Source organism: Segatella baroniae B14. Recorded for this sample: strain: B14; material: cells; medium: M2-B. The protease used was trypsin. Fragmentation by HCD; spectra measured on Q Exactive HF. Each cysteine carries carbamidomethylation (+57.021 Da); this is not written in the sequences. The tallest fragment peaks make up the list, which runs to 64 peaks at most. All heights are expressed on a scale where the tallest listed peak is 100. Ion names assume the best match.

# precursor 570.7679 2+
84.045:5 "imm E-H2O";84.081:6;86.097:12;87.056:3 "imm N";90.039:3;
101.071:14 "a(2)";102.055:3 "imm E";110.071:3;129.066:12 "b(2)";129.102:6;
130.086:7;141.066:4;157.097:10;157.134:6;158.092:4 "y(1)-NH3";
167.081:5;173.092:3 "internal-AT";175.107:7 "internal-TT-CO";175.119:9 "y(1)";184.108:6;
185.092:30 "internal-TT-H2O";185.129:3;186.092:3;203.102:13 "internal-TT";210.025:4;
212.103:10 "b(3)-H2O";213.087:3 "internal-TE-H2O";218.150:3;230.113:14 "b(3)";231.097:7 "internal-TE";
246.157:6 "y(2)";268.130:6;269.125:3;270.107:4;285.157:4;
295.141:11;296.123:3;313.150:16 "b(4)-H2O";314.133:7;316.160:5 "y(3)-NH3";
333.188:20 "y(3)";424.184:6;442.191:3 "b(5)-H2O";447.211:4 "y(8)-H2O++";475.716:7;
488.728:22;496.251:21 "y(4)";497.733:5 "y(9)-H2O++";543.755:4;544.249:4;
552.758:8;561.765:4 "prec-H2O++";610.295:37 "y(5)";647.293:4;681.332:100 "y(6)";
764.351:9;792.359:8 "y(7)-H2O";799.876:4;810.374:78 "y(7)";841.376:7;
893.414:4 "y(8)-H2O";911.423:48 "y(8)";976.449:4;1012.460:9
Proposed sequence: GATTEANYSAR, probability 0.99
PTMs: none; Elemental formula: C46H73N15O19; Theoretical neutral mass: 1139.5207 Da; Mass error: +0.5 ppm; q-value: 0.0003; Protein's organism: Segatella baroniae; Stretches of unproven order: G1-A2